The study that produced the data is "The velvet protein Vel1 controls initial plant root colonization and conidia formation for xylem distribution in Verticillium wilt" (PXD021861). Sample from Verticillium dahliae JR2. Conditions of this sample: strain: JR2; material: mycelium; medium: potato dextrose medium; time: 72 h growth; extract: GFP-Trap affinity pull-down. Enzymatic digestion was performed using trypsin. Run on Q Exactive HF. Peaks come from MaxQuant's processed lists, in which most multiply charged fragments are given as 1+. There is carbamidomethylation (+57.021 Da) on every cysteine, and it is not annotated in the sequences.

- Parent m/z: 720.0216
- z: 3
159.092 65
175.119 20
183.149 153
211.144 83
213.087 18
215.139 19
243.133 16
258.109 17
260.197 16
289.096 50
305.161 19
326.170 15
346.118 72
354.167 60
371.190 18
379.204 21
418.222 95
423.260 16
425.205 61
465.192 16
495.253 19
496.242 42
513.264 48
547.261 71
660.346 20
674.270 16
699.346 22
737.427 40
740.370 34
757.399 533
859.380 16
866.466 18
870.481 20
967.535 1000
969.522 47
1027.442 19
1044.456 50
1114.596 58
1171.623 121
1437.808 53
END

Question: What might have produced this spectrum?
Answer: QEIAAWCQGFPLPIEGWR (confidence 0.99)

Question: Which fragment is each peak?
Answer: y8 at 967.535 | y6 at 757.399 | PL-CO internal at 183.149 | y10 at 1171.623 | y3 at 418.222 | PL internal at 211.144 | CQG internal at 346.118 | y4 at 547.261 | imm W at 159.092 | b4-NH3 at 425.205 | b3-NH3 at 354.167 | y9 at 1114.596 | b9 at 1044.456 | CQ internal at 289.096 | b5 at 513.264 | b5-NH3 at 496.242 | y6-NH3 at 740.370 | b6 at 699.346 | y6^2+ at 379.204 | y5 at 660.346 | y7 at 870.481 | y1 at 175.119 | b5-H2O at 495.253 | b9-NH3 at 1027.442 | EI-CO internal at 215.139 | b3 at 371.190 | b2 at 258.109 | EI internal at 243.133 | b7 at 859.380

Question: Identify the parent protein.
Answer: Serine hydroxymethyltransferase (BJF96_g4155, A0A2J8F664), residues 461 to 478.